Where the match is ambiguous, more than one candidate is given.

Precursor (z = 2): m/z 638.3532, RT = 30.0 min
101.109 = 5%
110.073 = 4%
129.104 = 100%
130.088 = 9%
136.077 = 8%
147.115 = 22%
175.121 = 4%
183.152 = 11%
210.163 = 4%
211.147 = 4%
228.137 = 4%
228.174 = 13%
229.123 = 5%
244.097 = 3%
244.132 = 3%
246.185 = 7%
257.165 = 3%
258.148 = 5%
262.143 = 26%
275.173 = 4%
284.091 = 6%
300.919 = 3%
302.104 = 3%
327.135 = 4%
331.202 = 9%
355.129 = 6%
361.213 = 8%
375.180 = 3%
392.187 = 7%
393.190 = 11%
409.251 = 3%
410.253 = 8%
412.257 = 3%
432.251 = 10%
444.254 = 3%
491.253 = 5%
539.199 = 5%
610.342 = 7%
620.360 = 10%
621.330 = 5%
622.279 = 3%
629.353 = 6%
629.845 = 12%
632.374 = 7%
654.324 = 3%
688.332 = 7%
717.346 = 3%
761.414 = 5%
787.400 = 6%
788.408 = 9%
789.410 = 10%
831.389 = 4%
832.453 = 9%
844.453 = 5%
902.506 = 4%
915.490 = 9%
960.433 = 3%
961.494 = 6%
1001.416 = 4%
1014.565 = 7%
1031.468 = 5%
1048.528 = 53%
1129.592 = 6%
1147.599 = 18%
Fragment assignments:
101.109	a1
129.104	y1-H2O
130.088	y1-NH3
147.115	y1
210.163	b2-H2O
211.147	b2-NH3
228.174	b2
244.132	y2-H2O
262.143	y2
361.213	y3
432.251	y4
444.254	b4
632.374	y6
761.414	y7
832.453	y8
844.453	b8
915.490	b9
961.494	y9
1014.565	b10
1048.528	y10
1129.592	b11
1147.599	y11
Sequence: KVSEAESIAVDK - very strong
PTMs: none
Monoisotopic mass: 1274.6718 Da
Mass error: +15.7 ppm
Protein match: Protein RecA (recA, A0AAW9K4X1)
Position in protein: 351-362
Neutral mass: 1274.692 Da
Order not shown by the fragments: S7-I8
Probably mixed in: EGDALVNNEPSK, charge 2, m/z 636.82; its peaks: b3 302.104, y3 331.202, y6 688.332, y7 787.400

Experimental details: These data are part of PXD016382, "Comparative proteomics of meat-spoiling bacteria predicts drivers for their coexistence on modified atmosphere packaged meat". Conditions of this sample: material: bacterial cells; medium: meat simulation medium; time: exponential growth phase. The digest was prepared with trypsin. Mass spectrometer Q Exactive HF-X, fragmentation HCD.